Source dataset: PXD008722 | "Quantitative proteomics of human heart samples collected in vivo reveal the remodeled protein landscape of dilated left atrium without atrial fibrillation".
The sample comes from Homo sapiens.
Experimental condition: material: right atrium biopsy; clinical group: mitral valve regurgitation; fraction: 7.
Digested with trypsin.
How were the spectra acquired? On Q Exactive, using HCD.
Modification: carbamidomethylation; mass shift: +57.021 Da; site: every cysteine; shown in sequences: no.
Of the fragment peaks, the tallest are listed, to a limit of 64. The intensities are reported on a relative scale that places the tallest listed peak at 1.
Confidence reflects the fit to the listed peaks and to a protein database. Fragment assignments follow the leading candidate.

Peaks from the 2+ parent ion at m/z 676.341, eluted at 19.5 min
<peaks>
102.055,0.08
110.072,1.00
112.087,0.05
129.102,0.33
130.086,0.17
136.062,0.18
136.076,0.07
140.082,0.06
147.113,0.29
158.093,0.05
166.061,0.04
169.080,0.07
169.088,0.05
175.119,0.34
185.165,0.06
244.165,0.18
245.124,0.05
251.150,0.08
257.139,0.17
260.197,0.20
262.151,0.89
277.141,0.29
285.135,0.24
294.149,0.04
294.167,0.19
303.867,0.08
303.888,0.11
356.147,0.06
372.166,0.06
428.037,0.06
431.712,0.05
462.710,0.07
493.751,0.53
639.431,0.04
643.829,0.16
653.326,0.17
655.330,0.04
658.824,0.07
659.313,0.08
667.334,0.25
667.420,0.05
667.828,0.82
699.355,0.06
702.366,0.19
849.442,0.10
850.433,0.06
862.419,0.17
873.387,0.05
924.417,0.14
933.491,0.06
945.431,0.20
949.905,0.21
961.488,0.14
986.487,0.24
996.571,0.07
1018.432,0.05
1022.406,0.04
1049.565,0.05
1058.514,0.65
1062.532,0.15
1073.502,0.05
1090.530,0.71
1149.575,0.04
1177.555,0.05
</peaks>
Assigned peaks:
immonium H	110.072
y2	262.151
p-NH3^2	667.828
b8	1090.530
y8	1058.514
y1	175.119
b2-NH3	277.141
p-H2O^2	667.334
y7	945.431
b2	294.167
y5	653.326
b6	862.419
a8	1062.532
b7	961.488
immonium E	102.055
immonium Y	136.076
b5	699.355
a7	933.491
y2-NH3	245.124
b9	1177.555
b8-NH3	1073.502
y1-NH3	158.093
immonium R-NH3	112.087
b6^2	431.712
Candidates:
1) HRIYEYVESR, probability 99%
Calculated mass: 1350.6680 Da | Share of listed intensity explained: 58% | Bonds covered: 7 of 9 | Protein: U4/U6 small nuclear ribonucleoprotein Prp31 (PRPF31, Q8WWY3) | Protein's organism: Homo sapiens | Residues whose order the peaks leave open: H1-R2, Y4-E5